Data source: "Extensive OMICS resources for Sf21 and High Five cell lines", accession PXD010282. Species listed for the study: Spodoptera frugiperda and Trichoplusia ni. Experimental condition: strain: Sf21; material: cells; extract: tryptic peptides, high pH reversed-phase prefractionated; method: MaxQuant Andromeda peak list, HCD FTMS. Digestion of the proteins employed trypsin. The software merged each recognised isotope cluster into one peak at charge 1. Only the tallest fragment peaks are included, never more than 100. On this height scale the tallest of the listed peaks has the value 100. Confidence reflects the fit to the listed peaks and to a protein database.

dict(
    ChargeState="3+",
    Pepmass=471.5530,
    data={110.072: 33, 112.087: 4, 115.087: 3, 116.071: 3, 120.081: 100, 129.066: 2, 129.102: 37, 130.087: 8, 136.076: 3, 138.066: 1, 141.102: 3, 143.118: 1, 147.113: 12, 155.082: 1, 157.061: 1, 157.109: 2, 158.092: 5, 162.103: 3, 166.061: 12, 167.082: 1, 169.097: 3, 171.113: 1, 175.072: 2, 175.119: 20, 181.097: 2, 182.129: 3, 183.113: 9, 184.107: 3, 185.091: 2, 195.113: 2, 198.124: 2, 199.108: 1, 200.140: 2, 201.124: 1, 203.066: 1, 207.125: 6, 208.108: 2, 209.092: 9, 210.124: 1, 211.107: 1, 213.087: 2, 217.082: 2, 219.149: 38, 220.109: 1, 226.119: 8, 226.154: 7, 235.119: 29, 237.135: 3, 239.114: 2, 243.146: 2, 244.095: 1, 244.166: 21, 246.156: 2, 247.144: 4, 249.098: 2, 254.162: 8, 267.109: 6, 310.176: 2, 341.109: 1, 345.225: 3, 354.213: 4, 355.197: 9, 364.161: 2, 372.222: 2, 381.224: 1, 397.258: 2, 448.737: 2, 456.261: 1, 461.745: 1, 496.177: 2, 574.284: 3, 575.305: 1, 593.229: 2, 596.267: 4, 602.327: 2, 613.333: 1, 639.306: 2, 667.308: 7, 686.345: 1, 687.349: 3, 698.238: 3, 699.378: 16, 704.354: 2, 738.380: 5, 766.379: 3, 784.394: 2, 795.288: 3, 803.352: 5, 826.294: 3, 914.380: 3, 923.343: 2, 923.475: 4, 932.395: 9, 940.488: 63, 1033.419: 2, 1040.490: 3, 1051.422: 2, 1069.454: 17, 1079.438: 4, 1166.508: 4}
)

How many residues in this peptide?
The peptide is 12 residues long.

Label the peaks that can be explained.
{"147.11": "y1", "244.17": "y2", "372.22": "y3", "574.28": "y5", "803.35": "y7", "932.40": "y8", "1069.45": "y9", "1166.51": "y10", "247.14": "b2", "129.10": "y1-H2O", "130.09": "y1-NH3", "226.15": "y2-H2O", "354.21": "y3-H2O", "355.20": "y3-NH3", "914.38": "y8-H2O", "219.15": "a2", "175.07": "internal DS-CO", "198.12": "internal QP-CO", "203.07": "internal DS", "207.13": "internal PH-CO", "226.12": "internal QP", "235.12": "internal PH", "239.11": "internal HE-CO", "244.10": "internal EN", "249.10": "internal HE-H2O", "267.11": "internal HE", "364.16": "internal PHE", "496.18": "internal HEND", "593.23": "internal PHEND", "110.07": "imm(H)", "120.08": "imm(F)"}

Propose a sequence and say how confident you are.
FVPHENDSDQPK
ID confidence: 99%
Runners-up: none found

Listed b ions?
b2.

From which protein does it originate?
Uncharacterized protein LOC118269460 isoform X1 (LOC118269460, A0A9R0DWK4, Spodoptera frugiperda), residues 922 to 933 (not unique: other genes encoding it, 1).